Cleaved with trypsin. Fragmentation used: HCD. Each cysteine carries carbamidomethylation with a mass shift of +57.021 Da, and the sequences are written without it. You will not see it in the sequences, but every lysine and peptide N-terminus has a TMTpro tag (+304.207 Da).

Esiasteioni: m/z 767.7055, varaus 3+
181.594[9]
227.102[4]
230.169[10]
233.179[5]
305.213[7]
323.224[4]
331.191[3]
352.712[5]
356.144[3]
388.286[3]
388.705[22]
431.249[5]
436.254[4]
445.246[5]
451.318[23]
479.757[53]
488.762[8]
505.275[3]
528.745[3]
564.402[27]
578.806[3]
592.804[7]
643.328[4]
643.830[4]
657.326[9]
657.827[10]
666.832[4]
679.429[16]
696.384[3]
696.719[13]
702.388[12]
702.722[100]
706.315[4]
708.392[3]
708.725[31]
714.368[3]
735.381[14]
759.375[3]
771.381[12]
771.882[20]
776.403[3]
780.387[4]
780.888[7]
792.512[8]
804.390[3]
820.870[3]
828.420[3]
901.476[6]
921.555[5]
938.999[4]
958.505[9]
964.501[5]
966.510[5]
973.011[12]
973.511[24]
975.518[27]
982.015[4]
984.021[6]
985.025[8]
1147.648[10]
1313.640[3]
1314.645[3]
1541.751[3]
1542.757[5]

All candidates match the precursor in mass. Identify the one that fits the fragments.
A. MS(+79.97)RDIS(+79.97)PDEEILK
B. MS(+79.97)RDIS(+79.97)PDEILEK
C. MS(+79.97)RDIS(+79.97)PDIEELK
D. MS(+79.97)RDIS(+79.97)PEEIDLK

It is D, MS(+79.97)RDIS(+79.97)PEEIDLK.

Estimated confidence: 0.99
Peak identities: 451.318 is y1 | 564.402 is y2 | 679.429 is y3 | 792.512 is y4 | 921.555 is y5 | 1147.648 is y7 | 1314.645 is y8 | 657.827 is y8++ | 714.368 is y9++ | 1542.757 is y10 | 771.882 is y10++ | 436.254 is b1 | 505.275 is b2-H3PO4 | 331.191 is b3-H3PO4++ | 776.403 is b4-H3PO4 | 388.705 is b4-H3PO4++ | 445.246 is b5-H3PO4++ | 528.745 is b6-H3PO4++ | 706.315 is b9-H3PO4++ | 356.144 is internal PEE | 305.213 is whole tag